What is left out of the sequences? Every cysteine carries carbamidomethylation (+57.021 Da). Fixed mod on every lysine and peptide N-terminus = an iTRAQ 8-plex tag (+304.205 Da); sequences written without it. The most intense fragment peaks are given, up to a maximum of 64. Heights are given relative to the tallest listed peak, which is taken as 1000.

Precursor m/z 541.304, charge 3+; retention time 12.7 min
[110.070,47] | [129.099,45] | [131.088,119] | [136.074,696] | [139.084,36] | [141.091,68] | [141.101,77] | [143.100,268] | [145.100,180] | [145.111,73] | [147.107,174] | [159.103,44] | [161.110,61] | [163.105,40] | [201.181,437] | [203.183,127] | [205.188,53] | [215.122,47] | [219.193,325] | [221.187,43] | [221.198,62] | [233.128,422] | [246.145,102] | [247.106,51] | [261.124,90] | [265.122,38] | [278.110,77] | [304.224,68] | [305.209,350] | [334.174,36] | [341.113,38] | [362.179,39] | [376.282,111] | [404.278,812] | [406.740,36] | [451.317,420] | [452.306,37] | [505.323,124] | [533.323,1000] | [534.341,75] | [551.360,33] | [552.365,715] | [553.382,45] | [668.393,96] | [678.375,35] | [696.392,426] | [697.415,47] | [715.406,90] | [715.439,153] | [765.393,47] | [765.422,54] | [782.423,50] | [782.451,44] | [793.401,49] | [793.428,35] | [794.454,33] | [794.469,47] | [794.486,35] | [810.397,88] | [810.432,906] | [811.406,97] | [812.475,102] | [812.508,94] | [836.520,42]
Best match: VEYNPYTK - secure
Elemental formula: C61[13C]14H116N16[15N]2O21
Explained intensity: 61%
Cleavages seen: 7 of 7
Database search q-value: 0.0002
Protein's organism: Arachis hypogaea
Order not fixed by the main ion series: none
Annotated peaks:
136.074  imm. Y
233.128  internal PY-CO
261.124  internal PY
376.282  a(1)
404.278  b(1)
406.740  y(4) 2+
451.317  y(1)
505.323  a(2)
533.323  b(2)
552.365  y(2)
668.393  a(3)
678.375  b(3)-H2O
696.392  b(3)
697.415  y(3)-H2O
715.439  y(3)
793.401  b(4)-NH3
794.469  y(4)-H2O
810.432  b(4)
812.475  y(4)

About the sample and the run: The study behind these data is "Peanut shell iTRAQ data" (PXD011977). The material is from Arachis hypogaea. Experimental condition: run type: fraction series; material: shell; extract: high-pH reversed-phase peptide fraction; itraq channels: mixed treatment conditions. The proteins underwent trypsin digestion. Instrument of acquisition: TripleTOF 5600.